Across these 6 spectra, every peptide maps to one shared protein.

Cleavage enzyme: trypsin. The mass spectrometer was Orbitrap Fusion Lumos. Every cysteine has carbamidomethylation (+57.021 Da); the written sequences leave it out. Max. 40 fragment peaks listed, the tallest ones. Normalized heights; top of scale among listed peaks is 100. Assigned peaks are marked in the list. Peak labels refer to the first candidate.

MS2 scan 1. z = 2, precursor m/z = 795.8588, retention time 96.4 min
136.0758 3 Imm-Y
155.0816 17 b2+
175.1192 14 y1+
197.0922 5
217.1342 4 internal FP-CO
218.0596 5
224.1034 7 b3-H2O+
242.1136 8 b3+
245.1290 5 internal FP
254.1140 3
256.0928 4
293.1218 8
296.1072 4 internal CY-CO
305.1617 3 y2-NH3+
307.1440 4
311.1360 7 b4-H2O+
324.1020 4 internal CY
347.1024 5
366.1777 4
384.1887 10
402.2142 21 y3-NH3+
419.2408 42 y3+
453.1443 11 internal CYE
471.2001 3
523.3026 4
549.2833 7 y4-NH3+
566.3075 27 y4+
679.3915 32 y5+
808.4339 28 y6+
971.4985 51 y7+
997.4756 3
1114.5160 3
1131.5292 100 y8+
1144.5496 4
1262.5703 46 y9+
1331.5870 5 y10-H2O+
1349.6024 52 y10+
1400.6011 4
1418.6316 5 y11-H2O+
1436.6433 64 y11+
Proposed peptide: GPSSMCYELFPFR 99%

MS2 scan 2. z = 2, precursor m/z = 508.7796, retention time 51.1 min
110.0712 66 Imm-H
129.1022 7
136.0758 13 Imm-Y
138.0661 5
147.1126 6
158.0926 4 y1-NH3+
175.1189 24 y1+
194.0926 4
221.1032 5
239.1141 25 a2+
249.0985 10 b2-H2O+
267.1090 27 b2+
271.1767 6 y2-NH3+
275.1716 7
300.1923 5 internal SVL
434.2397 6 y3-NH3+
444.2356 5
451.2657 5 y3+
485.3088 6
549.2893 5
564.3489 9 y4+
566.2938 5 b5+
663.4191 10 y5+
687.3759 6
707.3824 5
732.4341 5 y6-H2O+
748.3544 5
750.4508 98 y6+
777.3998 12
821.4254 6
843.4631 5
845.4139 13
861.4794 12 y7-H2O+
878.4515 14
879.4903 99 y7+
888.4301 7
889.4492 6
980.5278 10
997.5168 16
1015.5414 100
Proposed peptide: HESVLYLR 99%

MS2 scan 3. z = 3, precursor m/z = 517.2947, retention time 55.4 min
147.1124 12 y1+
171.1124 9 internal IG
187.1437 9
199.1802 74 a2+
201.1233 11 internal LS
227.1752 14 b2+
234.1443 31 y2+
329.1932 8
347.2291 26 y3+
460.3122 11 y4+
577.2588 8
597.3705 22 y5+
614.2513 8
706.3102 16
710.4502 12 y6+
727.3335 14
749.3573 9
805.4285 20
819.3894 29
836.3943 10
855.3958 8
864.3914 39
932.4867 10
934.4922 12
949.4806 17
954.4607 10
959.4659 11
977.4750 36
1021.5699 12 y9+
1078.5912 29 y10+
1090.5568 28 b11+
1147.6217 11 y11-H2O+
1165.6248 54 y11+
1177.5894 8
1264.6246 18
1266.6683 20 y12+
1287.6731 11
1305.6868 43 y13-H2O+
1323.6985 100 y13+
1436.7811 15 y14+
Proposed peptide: LIGTSGSSHIHILSK 99%

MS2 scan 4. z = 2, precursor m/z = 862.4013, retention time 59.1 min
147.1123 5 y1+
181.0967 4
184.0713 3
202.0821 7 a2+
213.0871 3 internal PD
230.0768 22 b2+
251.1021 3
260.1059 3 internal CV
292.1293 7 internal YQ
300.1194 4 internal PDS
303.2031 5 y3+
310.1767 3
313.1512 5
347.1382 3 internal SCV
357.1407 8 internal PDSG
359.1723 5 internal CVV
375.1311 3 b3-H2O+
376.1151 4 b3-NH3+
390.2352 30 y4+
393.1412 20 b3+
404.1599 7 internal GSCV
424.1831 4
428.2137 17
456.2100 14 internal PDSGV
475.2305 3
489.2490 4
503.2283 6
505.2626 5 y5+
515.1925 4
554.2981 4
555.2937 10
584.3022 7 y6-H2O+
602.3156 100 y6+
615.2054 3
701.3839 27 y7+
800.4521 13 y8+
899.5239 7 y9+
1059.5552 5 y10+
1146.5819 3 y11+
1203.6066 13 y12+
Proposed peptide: NDYQGSCVVVPDSGVK 99%

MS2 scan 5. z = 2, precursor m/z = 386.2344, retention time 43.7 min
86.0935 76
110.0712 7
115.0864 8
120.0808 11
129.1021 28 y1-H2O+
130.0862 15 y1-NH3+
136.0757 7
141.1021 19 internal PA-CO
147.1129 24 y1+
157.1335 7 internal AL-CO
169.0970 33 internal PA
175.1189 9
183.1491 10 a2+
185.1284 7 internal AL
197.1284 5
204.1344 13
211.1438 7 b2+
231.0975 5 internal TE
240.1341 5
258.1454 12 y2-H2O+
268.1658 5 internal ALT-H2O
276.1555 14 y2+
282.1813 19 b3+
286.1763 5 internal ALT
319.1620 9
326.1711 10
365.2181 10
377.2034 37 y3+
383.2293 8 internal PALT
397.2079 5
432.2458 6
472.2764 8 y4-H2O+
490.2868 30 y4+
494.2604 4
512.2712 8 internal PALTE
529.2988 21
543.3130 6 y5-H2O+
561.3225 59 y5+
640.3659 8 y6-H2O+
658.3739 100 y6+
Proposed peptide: IPALTEK 99%

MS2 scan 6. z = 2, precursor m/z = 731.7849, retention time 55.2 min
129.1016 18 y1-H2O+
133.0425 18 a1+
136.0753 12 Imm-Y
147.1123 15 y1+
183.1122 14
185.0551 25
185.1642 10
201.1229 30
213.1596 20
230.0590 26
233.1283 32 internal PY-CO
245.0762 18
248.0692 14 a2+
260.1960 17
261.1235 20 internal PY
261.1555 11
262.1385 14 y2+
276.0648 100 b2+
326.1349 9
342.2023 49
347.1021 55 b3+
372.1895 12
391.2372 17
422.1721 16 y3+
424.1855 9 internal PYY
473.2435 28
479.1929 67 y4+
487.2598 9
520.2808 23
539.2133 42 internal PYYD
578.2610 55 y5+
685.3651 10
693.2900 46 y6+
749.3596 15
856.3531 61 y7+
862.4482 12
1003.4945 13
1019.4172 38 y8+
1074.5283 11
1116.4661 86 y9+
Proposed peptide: CDAPYYDVGCDK 99%

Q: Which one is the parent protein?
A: PLAT domain-containing protein (g.19233, A0A1B6GEY0, Cuerna arida).